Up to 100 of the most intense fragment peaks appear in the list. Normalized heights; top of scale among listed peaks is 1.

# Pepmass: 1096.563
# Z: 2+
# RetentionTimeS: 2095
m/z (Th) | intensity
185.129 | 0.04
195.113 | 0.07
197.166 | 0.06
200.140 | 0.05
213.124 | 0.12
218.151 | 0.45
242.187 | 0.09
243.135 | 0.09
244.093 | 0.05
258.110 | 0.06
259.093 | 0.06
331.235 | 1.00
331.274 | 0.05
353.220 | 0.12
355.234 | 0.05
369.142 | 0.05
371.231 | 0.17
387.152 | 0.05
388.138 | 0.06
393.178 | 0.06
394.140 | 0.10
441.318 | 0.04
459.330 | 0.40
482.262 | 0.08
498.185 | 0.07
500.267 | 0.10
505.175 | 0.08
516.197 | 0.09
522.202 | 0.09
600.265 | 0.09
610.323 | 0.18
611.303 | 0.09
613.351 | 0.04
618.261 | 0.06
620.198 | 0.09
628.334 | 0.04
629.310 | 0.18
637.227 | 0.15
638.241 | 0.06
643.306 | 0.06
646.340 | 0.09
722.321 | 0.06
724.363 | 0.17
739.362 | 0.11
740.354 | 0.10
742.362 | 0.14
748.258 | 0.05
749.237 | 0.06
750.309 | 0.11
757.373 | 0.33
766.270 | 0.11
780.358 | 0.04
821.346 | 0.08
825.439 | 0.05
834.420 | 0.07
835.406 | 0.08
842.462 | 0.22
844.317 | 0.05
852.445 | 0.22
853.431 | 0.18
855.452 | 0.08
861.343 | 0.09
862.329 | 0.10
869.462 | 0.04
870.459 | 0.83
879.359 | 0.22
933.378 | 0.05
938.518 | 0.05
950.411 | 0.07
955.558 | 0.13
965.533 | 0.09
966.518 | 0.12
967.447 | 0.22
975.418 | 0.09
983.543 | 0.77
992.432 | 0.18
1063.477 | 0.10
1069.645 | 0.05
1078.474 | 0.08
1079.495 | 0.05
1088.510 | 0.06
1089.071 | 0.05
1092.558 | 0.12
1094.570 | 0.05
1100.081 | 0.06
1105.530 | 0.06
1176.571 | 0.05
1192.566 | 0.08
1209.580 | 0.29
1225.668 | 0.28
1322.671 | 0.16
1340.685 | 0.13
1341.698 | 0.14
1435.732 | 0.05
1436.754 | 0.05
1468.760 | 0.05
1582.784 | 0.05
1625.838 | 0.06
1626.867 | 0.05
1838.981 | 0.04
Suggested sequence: KLEEEQIILEDQNC[+47.9847]KLAK (confidence 85%)
Elemental formula: C92H158N24O35S | Calculated mass: 2191.1042 Da | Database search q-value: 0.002 | Protein: Myosin-9 (MYH9, P35579) | Residues: 975-992 | Protein's organism: Homo sapiens | Order not shown by the fragments: K1-L2, L9-E10, A17-K18
Identified fragments: 218.151 y2 | 331.235 y3 | 459.330 y4 | 610.323 y5 | 724.363 y6 | 967.447 y8 | 1209.580 y10 | 1322.671 y11 | 1435.732 y12 | 242.187 b2 | 371.231 b3 | 500.267 b4 | 629.310 b5 | 757.373 b6 | 870.459 b7 | 983.543 b8 | 1225.668 b10 | 1340.685 b11 | 1468.760 b12 | 1582.784 b13 | 200.140 y2-H2O | 441.318 y4-H2O | 835.406 y7-NH3 | 950.411 y8-NH3 | 1078.474 y9-H2O | 1192.566 y10-NH3 | 353.220 b3-H2O | 482.262 b4-H2O | 611.303 b5-H2O | 739.362 b6-H2O | 740.354 b6-NH3 | 852.445 b7-H2O | 853.431 b7-NH3 | 965.533 b8-H2O | 966.518 b8-NH3 | 842.462 a7 | 185.129 int(LA) | 243.135 int(LE) | 244.093 int(DQ) | 258.110 int(EQ) | 259.093 int(EE) | 355.234 int(QII) | 369.142 int(EEQ-H2O) | 387.152 int(EEQ) | 388.138 int(EEE) | 393.178 int(C[+47.9847]KL) | 394.140 int(NC[+47.9847]K) | 516.197 int(EEEQ) | 522.202 int(QNC[+47.9847]K) | 1341.698 b11 iso1

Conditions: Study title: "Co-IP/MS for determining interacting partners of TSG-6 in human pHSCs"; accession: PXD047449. The sample is from Homo sapiens. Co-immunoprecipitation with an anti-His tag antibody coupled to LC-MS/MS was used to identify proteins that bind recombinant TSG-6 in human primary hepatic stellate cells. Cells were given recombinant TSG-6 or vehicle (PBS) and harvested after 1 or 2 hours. Conditions of this sample: material: primary hepatic stellate cells; treatment: recombinant His-tagged TSG-6; time: 2 h; extract: anti-His tag co-immunoprecipitation. Protease used: trypsin. Setup: Orbitrap Fusion, HCD.